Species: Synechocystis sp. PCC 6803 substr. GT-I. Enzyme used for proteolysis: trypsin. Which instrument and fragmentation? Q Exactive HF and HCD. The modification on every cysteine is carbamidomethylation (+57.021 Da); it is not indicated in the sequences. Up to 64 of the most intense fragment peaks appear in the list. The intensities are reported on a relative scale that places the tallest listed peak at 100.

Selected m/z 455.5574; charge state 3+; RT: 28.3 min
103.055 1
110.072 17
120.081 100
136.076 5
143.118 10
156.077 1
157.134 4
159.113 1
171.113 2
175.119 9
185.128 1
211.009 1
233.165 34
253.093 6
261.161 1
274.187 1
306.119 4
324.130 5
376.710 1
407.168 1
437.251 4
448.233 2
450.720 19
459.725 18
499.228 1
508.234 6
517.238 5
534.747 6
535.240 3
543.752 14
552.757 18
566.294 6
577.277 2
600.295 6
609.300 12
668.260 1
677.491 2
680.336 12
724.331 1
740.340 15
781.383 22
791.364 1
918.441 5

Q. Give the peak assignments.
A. 175.119 [y1] | 274.187 [y2] | 437.251 [y3] | 566.294 [y4] | 680.336 [y5] | 781.383 [y6] | 918.441 [y7] | 459.725 [y7++] | 517.238 [y8++] | 552.757 [y9++] | 609.300 [y10++] | 261.161 [b2] | 450.720 [y7-H2O++] | 508.234 [y8-H2O++] | 543.752 [y9-H2O++] | 600.295 [y10-H2O++] | 233.165 [a2] | 157.134 [internal LA-CO] | 185.128 [internal LA] | 253.093 [internal DH] | 324.130 [internal ADH] | 110.072 [Imm-H] | 120.081 [Imm-F] | 136.076 [Imm-Y]

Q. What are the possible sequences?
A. FLADHTNEYVR (0.99)